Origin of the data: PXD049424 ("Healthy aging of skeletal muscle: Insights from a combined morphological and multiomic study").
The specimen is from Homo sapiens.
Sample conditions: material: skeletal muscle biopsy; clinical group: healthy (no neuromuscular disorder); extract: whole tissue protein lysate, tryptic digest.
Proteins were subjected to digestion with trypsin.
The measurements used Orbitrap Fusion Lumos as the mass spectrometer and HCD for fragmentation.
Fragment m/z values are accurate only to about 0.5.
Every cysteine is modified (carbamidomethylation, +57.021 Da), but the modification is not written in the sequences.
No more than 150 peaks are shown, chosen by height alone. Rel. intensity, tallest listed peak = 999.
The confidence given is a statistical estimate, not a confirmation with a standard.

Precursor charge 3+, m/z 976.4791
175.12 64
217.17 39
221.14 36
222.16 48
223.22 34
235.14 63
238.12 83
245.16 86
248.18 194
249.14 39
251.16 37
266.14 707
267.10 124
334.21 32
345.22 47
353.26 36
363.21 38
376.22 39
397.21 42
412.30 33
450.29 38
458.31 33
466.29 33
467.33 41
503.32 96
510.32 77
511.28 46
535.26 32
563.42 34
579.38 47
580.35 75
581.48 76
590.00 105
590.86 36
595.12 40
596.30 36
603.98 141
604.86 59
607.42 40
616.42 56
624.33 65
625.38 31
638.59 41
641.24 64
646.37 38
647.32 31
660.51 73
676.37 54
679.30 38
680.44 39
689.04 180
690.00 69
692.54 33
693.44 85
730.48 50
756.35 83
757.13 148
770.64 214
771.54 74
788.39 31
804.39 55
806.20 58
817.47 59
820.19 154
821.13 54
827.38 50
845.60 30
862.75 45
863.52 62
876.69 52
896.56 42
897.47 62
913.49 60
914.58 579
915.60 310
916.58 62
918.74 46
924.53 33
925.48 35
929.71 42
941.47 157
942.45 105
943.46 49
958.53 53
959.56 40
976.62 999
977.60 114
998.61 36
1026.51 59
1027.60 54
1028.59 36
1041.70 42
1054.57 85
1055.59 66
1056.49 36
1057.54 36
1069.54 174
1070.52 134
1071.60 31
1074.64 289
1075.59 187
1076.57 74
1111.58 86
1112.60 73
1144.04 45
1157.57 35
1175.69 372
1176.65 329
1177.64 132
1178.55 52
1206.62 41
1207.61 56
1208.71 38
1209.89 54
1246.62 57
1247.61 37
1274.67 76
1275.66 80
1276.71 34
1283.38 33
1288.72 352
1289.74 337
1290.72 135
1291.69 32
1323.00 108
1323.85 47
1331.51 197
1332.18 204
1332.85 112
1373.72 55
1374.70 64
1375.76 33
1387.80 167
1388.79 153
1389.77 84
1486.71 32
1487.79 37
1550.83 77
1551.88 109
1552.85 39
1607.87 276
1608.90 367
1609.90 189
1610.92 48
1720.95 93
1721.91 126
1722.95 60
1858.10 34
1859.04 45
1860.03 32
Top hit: AGHPFMWNQHLGYVLTCPSNLGTGLR with an M+1 precursor (50%); else AGHPFMWN[Deamidated]QHLGYVLTCPSNLGTGLR (25%); else AGHPFMWNQ[Deamidated]HLGYVLTCPSNLGTGLR (10%)
Protein: Creatine kinase M-type (CKM, P06732)
Position in protein: 267-292
Neutral mass: 2926.415 Da (M+1 peak)
Marked peaks (best match): 175.12 y1; 238.12 a3; 248.18 b3-H2O; 266.14 b3; 363.21 b4; 503.32 y5; 510.32 b5; 535.26 b9 2+; 603.98 b10 2+; 616.42 y6; 641.24 b6; 660.51 b11 2+; 689.04 b12 2+; 730.48 y7; 770.64 b13 2+; 804.39 y15 2+; 817.47 y8; 820.19 b14 2+; 827.38 b7; 876.69 b15 2+; 896.56 y9-H2O; 897.47 y9-NH3; 913.49 a8; 914.58 y9; 915.60 y9 13C; 924.53 b8-NH3; 929.71 y17 2+; 941.47 b8; 942.45 b8 13C; 1057.54 y10-NH3; 1069.54 b9; 1070.52 b9 13C; 1074.64 y10; 1075.59 y10 13C; 1175.69 y11; 1176.65 y11 13C; 1206.62 b10; 1288.72 y12; 1289.74 y12 13C; 1331.51 y23 2+; 1387.80 y13; 1388.79 y13 13C; 1550.83 y14; 1607.87 y15; 1720.95 y16; 1858.10 y17; 1859.04 y17 13C